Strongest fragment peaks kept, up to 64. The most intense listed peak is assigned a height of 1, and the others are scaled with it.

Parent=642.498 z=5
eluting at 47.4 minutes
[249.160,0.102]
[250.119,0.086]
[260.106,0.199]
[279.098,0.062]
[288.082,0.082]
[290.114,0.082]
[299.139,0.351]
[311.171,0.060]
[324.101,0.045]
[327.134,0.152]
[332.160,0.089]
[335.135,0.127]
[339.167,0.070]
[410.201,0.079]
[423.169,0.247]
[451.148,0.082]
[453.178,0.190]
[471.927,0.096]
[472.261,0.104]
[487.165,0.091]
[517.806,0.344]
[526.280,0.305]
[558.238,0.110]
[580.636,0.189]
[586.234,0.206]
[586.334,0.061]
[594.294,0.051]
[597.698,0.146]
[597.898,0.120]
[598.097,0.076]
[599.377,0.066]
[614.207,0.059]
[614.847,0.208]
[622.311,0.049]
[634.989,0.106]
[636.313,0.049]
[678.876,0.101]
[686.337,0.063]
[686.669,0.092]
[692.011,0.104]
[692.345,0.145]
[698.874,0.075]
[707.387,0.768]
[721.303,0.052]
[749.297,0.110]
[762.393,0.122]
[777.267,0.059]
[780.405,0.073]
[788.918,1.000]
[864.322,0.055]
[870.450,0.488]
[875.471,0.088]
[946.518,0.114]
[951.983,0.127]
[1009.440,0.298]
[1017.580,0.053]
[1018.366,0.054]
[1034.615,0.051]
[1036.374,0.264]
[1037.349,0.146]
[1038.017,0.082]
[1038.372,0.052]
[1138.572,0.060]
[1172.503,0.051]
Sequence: VC(cam)YYYDGDVGNYYYGQGHPMKPHRIR, confident
Modified residues: carbamidomethylation on C2
Formula: C145H202N40O40S2
Monoisotopic mass: 3207.4443 Da
Share of listed intensity explained: 72%
From protein: Histone deacetylase 1 (HDAC1, Q13547)
Order not fixed by the main ion series: V1-C2, G7-D8, G10-N11, P19-R26
Assigned peaks:
  1034.615 y8
  517.806 y8++
  586.334 y9++
  614.847 y10++
  678.876 y11++
  707.387 y12++
  471.927 y12+++
  788.918 y13++
  526.280 y13+++
  870.450 y14++
  580.636 y14+++
  951.983 y15++
  634.989 y15+++
  692.011 y17+++
  260.106 b2
  423.169 b3
  586.234 b4
  749.297 b5
  864.322 b6
  1036.374 b8
  1017.580 y8-NH3
  698.874 y12-NH3++
  780.405 y13-NH3++
  1018.366 b8-H2O
  558.238 a4
  721.303 a5
  279.098 internal YD
  288.082 internal DGD
  299.139 internal YY-CO
  324.101 internal C(cam)Y
  327.134 internal YY
  335.135 internal GNY
  451.148 internal YDGD
  487.165 internal C(cam)YY
  472.261 y12+++ isotope
  692.345 y17+++ isotope

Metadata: The sample material stems from Homo sapiens. The sample: strain: U2OS; treatment: hydroxyurea; time: 24 h; extract: His10-SUMO-2 conjugate purification (denaturing). Digestion: trypsin. Method used for fragmentation: HCD.